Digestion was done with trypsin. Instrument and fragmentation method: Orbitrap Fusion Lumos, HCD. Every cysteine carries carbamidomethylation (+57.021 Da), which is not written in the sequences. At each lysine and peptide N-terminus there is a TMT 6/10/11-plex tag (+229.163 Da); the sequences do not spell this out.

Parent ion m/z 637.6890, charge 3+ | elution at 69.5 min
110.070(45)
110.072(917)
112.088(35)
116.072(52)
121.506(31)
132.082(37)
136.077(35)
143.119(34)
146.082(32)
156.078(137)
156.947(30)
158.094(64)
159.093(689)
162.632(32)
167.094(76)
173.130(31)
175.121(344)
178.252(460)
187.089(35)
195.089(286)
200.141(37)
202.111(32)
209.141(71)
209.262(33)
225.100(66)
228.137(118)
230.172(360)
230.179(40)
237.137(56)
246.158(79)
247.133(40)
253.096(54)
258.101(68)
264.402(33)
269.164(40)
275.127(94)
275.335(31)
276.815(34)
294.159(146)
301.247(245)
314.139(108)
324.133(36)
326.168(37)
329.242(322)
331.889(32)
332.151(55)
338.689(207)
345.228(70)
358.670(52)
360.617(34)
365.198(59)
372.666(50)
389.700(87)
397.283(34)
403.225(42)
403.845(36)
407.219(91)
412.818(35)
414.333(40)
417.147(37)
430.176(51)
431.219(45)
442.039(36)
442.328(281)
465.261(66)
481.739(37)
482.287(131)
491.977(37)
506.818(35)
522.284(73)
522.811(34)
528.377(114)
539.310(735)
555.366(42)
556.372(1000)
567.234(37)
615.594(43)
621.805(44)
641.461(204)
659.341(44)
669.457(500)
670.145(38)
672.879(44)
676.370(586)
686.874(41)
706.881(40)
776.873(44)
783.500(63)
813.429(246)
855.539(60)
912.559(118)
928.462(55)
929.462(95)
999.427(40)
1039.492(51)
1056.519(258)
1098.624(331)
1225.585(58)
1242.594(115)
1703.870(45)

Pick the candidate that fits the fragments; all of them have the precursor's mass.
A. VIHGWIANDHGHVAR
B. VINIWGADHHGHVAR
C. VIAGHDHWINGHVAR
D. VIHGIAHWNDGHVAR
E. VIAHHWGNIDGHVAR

Option B.

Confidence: firm, 99%
Fragment matches: y1 = 175.12, y2 = 246.16, y3 = 345.23, y4 = 482.29, y5 = 539.31, y6 = 676.37, y6^2 = 338.69, y7 = 813.43, y7^2 = 407.22, y8 = 928.46, y10 = 1056.52, y11 = 1242.59, y11^2 = 621.81, b1 = 329.24, b2 = 442.33, b3 = 556.37, b4 = 669.46, b5 = 855.54, b6 = 912.56, b8 = 1098.62, b10^2 = 686.87, y1-NH3 = 158.09, y4-NH3 = 465.26, y5-NH3 = 522.28, y6-NH3 = 659.34, y10-NH3 = 1039.49, b11-NH3^2 = 706.88, a1 = 301.25, a2 = 414.33, a3 = 528.38, a4 = 641.46, int(HG-CO) = 167.09, int(HG) = 195.09, int(IN-CO) = 200.14, int(HV-CO) = 209.14, int(DH-CO) = 225.10, int(IN) = 228.14, int(HV) = 237.14, int(HH-CO) = 247.13, int(DH) = 253.10, int(HH) = 275.13, int(GHV) = 294.16, int(ADH) = 324.13, int(HHG) = 332.15, int(GHVA) = 365.20, int(WGAD) = 430.18, int(HGHV) = 431.22, immonium H = 110.07, immonium R-NH3 = 112.09, immonium W = 159.09, tag ion = 230.17